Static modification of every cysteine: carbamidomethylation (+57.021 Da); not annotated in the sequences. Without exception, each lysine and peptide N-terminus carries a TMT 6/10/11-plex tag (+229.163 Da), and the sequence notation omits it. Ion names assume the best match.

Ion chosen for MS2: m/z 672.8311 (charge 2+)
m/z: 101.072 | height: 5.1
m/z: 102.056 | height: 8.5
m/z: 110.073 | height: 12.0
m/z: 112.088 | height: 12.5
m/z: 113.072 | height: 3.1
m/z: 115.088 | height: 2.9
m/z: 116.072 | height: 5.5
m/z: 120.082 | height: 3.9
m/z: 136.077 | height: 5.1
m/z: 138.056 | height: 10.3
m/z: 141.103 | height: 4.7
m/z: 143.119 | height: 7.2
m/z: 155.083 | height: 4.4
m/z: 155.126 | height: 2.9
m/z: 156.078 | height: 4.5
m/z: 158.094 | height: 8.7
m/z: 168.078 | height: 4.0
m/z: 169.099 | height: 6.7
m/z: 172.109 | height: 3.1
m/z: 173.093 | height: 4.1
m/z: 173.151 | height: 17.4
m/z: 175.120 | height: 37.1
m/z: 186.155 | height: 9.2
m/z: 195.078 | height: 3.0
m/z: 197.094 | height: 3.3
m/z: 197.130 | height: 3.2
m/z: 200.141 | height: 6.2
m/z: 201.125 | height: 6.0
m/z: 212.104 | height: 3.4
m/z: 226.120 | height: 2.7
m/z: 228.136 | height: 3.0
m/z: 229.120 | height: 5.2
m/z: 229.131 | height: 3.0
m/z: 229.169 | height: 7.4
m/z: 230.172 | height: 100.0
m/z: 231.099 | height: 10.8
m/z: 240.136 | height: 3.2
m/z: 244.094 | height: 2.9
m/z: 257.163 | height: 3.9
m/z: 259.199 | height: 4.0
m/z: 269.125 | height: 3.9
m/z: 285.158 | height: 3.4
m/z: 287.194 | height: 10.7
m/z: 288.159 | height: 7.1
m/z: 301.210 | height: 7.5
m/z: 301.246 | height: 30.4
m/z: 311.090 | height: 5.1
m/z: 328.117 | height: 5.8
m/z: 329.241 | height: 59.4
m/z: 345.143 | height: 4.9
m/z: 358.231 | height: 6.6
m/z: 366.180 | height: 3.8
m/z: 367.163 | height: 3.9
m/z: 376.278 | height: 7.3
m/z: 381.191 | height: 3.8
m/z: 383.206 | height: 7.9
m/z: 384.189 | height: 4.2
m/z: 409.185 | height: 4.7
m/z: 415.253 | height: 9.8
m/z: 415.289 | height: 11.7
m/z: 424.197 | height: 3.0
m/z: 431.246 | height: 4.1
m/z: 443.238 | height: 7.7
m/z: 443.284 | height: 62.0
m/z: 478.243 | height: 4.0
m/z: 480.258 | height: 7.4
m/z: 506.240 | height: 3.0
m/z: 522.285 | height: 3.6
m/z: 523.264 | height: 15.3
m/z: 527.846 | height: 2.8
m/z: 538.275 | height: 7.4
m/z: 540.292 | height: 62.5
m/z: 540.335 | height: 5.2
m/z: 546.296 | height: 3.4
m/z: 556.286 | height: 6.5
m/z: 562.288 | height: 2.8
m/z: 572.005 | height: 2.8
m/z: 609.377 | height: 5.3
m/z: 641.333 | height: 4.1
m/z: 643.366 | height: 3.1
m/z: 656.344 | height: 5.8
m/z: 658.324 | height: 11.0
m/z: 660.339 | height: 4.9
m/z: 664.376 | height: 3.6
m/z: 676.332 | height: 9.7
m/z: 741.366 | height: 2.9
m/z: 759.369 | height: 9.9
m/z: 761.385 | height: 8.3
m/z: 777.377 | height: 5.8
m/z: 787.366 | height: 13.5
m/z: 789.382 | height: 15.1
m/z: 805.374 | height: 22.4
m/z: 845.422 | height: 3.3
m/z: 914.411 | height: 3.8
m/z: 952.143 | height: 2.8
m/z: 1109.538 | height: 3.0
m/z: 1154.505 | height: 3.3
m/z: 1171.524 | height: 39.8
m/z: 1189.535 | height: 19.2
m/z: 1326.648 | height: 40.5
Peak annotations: 175.120 [y1] | 443.238 [y4] | 540.292 [y5] | 287.194 [b1] | 415.253 [b2] | 562.288 [b3] | 676.332 [b4] | 805.374 [b5] | 158.094 [y1-NH3] | 523.264 [y5-NH3] | 658.324 [b4-H2O] | 787.366 [b5-H2O] | 259.199 [a1] | 777.377 [a5] | 269.125 [int(PGN)] | 366.180 [int(PPGN)] | 101.072 [imm(Q)] | 102.056 [imm(E)] | 112.088 [imm(R-NH3)] | 230.172 [cleaved tag]
First choice: GQM(ox)NEPPGNR
Confidence: almost certain
Modified residues: oxidation on M3
Chemical formula: C51[13C]4H90N17[15N]O19S
Calculated monoisotopic mass: 1343.6455 Da
Mass error: +1.6 ppm
Share of listed intensity explained: 35%
Protein: ATP synthase subunit beta (atpD, Q0K5M7)
Location: 214-223
Neutral mass: 1343.648 Da
Specificity: one end was not made by the enzyme

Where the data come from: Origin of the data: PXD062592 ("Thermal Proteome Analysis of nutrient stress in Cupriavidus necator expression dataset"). Sample: Cupriavidus necator H16. Sample conditions: strain: H16; material: cells. enzyme=trypsin. MS instrument: Q Exactive. Processing: isotope clusters collapsed and converted to charge 1; other peaks left as measured.